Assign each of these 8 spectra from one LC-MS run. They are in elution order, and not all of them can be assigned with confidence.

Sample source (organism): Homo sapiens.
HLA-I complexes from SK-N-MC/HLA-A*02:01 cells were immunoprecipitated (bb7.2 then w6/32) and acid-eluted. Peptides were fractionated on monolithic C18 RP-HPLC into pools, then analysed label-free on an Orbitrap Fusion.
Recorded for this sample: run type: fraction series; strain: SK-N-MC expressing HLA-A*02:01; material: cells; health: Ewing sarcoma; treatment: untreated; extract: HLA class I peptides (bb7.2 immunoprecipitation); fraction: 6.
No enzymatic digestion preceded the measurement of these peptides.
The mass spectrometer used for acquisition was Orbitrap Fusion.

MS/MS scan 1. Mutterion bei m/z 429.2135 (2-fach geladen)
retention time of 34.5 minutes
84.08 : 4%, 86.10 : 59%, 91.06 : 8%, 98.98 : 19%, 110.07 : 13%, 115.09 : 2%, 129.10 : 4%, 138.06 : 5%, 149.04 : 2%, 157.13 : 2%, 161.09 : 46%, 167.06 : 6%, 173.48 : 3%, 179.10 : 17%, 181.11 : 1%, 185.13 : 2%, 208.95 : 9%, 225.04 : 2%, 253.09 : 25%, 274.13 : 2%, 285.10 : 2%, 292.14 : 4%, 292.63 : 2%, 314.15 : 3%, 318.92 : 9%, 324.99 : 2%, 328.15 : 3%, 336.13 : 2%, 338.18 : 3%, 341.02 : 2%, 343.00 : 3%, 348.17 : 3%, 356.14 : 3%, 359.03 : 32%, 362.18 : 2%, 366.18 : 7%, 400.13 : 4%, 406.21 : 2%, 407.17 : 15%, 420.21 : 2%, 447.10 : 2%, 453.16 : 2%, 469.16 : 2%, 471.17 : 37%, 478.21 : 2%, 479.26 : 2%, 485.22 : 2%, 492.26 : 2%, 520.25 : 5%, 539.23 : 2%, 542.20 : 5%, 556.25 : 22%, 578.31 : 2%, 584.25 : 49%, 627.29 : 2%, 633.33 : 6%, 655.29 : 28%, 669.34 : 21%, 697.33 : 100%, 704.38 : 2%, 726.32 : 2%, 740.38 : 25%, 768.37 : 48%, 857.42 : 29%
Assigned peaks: 161.09: y2 +AA, 356.14: b3 +AM(+15.99)H, 471.17: b4 +D, 584.25: b5 +I, 292.63: b5^2+, 697.33: b6 +I, 768.37: b7 +A, 292.14: b3-64, 407.17: b4-64, 453.16: b4-18, 520.25: b5-64, 633.33: b6-64, 704.38: b7-64, 328.15: a3, 556.25: a5, 669.34: a6, 740.38: a7, 420.21: prec-18^2+, 857.42: prec, 157.13: internal IA-28, 185.13: internal IA, 253.09: internal HD, 285.10: internal M(+15.99)H, 366.18: internal HDI, 400.13: internal M(+15.99)HD, 479.26: internal HDII, 86.10: immonium L/I, 110.07: immonium H
Match: AM(+15.99)HDIIAA
Confidence: fairly high
Modifications: oxidation on M2
Bonds covered: 5 of 7
Neutral mass: 856.412 Da
Residues the ladder does not order: A1-H3

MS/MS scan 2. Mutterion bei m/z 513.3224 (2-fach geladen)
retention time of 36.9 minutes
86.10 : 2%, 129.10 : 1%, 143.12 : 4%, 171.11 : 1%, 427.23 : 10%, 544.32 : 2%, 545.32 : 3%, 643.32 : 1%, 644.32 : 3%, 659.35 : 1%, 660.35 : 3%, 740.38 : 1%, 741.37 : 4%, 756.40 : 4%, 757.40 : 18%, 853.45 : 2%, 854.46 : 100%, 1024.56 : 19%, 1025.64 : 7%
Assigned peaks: -
Match: no peptide assigned
Neutral mass: 1024.630 Da

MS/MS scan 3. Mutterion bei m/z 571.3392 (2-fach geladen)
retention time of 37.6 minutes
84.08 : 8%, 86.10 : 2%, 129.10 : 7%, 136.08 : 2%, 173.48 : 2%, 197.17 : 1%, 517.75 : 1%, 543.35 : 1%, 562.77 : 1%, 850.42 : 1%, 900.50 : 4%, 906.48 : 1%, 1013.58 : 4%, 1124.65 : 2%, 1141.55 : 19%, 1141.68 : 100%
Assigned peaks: 900.50: y7, 1013.58: y8 +L, 84.08: immonium K-17, 86.10: immonium L/I
Match: KLQELNQRL
Confidence: fairly high
Modifications: none
Bonds covered: 2 of 8
Neutral mass: 1140.664 Da
Residues the ladder does not order: Q3-L9

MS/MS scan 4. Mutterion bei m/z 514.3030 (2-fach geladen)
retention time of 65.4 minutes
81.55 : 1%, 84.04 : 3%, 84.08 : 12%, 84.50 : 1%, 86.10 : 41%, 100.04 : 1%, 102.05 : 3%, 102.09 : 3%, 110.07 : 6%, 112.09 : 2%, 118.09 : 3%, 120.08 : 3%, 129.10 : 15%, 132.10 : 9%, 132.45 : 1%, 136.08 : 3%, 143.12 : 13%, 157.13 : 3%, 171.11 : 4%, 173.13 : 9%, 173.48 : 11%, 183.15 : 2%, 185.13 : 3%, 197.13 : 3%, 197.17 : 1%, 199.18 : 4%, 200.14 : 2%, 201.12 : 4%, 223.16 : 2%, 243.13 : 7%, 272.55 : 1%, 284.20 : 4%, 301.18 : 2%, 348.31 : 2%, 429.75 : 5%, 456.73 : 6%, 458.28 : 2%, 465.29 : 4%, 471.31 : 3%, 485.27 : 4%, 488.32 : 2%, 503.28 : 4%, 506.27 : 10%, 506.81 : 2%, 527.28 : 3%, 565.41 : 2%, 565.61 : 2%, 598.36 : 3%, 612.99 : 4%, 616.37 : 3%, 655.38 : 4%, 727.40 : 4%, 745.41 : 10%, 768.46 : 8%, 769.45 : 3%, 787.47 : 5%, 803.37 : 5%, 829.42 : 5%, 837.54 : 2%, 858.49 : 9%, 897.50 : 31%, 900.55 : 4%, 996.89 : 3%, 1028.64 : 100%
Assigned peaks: -
Match: not identified
Neutral mass: 1026.591 Da

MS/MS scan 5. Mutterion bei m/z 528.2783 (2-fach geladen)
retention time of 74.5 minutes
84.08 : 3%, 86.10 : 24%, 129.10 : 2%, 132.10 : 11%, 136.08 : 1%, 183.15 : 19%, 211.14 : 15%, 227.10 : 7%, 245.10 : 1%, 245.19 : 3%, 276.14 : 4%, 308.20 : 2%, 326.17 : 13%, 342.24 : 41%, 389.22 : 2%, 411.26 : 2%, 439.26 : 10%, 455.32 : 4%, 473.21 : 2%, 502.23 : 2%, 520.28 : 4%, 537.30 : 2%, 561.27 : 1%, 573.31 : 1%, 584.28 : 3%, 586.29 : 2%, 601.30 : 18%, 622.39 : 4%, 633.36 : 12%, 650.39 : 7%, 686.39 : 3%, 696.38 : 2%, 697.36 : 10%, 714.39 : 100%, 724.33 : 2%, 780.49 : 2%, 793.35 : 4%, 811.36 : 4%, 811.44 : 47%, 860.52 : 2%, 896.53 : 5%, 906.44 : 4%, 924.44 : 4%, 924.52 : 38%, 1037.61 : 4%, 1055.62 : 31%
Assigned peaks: -
Match: not identified
Neutral mass: 1054.542 Da
Several fragments fit a peptide of similar m/z: KM(+15.99)PEVIPIL/2 at m/z 528.31, with 132.10: y1, 245.19: y2, 276.14: b2, 342.24: y3, 455.32: y4, 502.23: b4, 601.30: b5, 714.39: b6, 780.49: y7, 811.44: b7, 924.52: b8

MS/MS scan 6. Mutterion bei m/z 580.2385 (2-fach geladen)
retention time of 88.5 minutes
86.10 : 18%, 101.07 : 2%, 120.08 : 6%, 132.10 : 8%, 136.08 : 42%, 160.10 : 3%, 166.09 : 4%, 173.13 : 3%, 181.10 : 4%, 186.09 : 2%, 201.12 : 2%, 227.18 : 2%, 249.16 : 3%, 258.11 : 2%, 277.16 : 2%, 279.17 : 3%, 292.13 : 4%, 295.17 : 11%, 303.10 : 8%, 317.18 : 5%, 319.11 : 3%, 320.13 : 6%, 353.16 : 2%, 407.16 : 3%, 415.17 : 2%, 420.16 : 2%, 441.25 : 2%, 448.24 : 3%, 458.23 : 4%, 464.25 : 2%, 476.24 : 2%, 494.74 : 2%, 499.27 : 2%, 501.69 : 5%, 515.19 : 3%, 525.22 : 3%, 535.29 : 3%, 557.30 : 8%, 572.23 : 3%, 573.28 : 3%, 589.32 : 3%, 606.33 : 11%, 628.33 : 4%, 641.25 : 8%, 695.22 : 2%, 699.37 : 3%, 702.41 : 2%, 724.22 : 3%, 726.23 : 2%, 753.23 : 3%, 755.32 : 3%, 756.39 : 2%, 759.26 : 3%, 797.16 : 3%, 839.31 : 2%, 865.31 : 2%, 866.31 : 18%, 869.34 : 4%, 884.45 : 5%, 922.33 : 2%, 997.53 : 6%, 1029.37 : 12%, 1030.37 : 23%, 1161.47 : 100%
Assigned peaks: -
Match: no peptide assigned
Neutral mass: 1158.462 Da

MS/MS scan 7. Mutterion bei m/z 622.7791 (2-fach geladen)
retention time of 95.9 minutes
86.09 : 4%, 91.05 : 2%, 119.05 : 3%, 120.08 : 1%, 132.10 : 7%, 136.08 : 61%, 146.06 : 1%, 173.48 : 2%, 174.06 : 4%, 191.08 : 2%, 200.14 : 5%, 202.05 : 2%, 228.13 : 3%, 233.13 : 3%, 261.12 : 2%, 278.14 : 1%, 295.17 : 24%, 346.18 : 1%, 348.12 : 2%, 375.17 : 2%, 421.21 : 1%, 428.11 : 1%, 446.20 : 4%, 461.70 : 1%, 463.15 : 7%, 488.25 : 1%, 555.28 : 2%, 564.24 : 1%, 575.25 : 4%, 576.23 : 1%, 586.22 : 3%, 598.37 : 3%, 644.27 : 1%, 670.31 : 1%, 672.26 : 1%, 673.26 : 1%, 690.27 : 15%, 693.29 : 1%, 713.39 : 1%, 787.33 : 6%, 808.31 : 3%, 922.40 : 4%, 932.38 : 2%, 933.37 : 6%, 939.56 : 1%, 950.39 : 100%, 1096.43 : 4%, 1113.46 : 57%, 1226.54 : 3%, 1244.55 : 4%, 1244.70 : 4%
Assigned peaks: -
Match: not identified
Neutral mass: 1243.544 Da

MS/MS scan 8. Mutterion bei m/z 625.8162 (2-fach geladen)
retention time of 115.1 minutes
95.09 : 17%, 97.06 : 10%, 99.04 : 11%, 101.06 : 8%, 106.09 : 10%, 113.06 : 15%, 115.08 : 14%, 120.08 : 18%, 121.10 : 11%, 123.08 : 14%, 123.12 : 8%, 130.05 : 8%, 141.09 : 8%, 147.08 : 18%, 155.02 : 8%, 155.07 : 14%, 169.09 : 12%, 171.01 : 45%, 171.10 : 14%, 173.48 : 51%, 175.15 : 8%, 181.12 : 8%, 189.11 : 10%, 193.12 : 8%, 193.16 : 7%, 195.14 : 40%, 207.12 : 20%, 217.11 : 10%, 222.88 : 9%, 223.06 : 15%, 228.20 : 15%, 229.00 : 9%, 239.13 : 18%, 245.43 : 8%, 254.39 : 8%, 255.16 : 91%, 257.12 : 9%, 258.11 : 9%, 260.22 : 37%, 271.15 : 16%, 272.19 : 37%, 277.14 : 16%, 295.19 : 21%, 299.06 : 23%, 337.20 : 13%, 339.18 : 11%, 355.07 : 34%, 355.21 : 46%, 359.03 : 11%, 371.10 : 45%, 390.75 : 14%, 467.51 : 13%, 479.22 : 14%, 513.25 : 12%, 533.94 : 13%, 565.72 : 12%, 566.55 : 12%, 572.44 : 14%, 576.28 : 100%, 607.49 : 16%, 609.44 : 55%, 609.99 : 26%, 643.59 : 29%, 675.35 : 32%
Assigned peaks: -
Match: none found
Neutral mass: 1249.618 Da